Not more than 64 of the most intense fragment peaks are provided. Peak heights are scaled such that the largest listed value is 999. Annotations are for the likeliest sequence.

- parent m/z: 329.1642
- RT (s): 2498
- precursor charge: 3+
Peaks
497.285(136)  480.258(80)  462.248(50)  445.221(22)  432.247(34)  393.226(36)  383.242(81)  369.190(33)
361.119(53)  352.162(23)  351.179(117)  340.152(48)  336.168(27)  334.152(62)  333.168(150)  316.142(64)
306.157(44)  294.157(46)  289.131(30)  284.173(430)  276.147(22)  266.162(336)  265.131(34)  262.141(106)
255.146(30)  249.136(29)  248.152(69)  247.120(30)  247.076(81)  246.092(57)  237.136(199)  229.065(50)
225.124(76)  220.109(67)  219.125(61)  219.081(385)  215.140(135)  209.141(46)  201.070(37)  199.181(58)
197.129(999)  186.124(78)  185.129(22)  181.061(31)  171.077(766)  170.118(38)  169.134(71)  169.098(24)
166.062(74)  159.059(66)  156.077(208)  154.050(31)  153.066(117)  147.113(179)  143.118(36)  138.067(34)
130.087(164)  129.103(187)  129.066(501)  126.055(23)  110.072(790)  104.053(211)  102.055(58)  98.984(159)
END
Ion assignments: 147.113 -> y1 | 284.173 -> y2 | 383.242 -> y3 | 497.285 -> y4 | 129.103 -> y1-H2O | 130.087 -> y1-NH3 | 266.162 -> y2-H2O | 480.258 -> y4-NH3 | 306.157 -> y5-NH3²⁺ | 225.124 -> b2-H2O | 340.152 -> b3-H2O | 102.055 -> a1 | 215.140 -> a2 | 351.179 -> internal NVH | 361.119 -> internal DMN | 104.053 -> imm M | 110.072 -> imm H
Peptide: EIDMNVHK [98%]
Modified residues: none | Molecular formula: C41H68N12O14S | Calculated monoisotopic mass: 984.4699 Da | Precursor error: +0.9 ppm | Explained intensity: 37% | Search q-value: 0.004 | Species: Fusobacterium nucleatum | Observed mass: 984.471 Da | Order not shown by the fragments: E1-M4

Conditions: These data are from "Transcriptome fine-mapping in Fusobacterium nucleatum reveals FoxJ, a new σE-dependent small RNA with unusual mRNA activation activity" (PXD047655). The sample was taken from Fusobacterium nucleatum subsp. nucleatum ATCC 23726. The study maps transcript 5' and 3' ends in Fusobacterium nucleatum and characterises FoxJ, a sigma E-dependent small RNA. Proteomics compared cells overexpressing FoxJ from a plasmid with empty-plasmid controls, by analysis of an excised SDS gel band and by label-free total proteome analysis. Sample conditions: strain: ATCC 23726; material: cells; genome: NZ_CP028109.1. Digestion protease: trypsin. Mass spectrometer: Orbitrap Fusion. Fragmentation method: HCD.